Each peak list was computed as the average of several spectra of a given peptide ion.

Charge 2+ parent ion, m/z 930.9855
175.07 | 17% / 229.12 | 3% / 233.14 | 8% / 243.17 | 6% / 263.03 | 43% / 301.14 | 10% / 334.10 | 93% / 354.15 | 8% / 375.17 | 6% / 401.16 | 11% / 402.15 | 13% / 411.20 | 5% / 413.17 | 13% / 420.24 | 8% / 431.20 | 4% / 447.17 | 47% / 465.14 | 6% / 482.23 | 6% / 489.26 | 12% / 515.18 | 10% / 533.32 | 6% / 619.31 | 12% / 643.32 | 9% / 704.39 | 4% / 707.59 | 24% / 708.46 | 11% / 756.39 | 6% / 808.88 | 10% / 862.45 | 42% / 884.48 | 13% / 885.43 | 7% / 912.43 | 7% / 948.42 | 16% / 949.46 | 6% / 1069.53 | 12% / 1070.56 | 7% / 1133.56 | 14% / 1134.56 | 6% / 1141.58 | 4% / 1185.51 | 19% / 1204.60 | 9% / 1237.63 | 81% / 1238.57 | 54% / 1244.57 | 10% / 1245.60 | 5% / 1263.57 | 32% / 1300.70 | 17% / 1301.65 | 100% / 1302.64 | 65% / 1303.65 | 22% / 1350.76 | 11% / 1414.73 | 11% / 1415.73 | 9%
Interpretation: FDAILPAGQGAIM(ox)AVGASR - 0.99
Modifications: oxidation on M13 | Chemical formula: C81H133N23O25S | Share of listed intensity explained: 45% | Cleavages seen: 9 of 18 | Order not shown by the fragments: F1-D2, G8-Q9, G10-A14, V15-S18
Annotation:
| m/z | ion |
|---|---|
| 175.07 | y1 +R |
| 489.26 | y5 |
| 948.42 | y10 |
| 1133.56 | y12 +GQ |
| 1204.60 | y13 +A |
| 1301.65 | y14 +P |
| 1414.73 | y15 +L |
| 263.03 | b2 +FD |
| 334.10 | b3 +A |
| 447.17 | b4 +I |
| 949.46 | y10 iso1 |
| 1134.56 | y12 iso1 |
| 1302.64 | y14 iso1 |
| 1415.73 | y15 iso1 |

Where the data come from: In terms of species, the sample is from Zea mays. Fragment ions were generated by HCD. Fragment tolerance: 0.5 m/z.